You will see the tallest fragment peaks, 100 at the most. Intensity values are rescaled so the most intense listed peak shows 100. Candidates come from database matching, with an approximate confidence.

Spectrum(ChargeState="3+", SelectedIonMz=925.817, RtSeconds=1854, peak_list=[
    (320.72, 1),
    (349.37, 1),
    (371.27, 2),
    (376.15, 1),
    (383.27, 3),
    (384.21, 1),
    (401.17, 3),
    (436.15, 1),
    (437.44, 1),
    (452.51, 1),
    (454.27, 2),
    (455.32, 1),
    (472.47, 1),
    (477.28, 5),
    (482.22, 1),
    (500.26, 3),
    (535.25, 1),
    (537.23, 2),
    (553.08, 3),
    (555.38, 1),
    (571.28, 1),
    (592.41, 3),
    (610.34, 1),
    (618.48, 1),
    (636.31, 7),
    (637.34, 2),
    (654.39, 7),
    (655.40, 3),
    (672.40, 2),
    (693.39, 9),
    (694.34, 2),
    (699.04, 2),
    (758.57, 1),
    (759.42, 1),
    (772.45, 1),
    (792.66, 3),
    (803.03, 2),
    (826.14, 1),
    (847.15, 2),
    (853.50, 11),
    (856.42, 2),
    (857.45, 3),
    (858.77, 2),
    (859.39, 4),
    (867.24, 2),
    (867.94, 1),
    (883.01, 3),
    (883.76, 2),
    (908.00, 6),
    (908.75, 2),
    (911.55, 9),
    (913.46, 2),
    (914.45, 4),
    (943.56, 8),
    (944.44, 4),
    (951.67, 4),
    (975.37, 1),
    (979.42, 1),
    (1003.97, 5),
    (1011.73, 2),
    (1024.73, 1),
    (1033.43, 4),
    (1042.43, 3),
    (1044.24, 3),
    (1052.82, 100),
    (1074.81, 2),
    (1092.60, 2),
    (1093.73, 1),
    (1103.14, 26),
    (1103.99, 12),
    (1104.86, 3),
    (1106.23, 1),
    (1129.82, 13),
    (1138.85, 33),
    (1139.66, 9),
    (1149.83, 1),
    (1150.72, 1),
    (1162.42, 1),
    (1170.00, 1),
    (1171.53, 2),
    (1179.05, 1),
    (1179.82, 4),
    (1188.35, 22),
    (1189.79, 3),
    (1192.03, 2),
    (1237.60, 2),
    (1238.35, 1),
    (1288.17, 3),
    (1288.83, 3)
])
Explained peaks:
ion	m/z
y2 +TK[+229.1629]	477.28
y3 +D	592.41
y4 +T	693.39
y6 +SY	943.56
y13++	883.01
y14++ +G	911.55
y16++ +GQ	1003.97
y17++ +P	1052.82
y18++ +T	1103.14
y19++ +A	1138.85
y20++ +V	1188.35
y21++ +V	1237.60
y22++ +T	1288.17
b4	401.17
b5 +V	500.26
b7 +AT	672.40
b21++	1092.60
y19-H2O++	1129.82
b4-H2O	383.27
b7-H2O	654.39
y22-H2O+++ or y22-NH3+++	853.50
b7-H2O isotope	655.40
y4 isotope	694.34
y6 isotope	944.44
Possible identities: {"VTTVVATPGQGPDRPQEVSYTDTK[+229.1629]": "almost certain"}
Elemental formula: C117[13C]4H196N31[15N]O42; Calculated monoisotopic mass: 2774.4289 Da; Cleavages seen: 13 of 23

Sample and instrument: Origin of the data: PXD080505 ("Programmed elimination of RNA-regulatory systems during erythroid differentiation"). The study covers Homo sapiens and Mus musculus. Conditions of this sample: material: sorted blood reticulocytes; method: TMT multiplexed, SPS-MS3 with FAIMS; fraction: BPRP fraction 06. The digesting enzyme was trypsin. Dissociation method: CID. Fragment masses are of low resolution, good to about 0.5 m/z.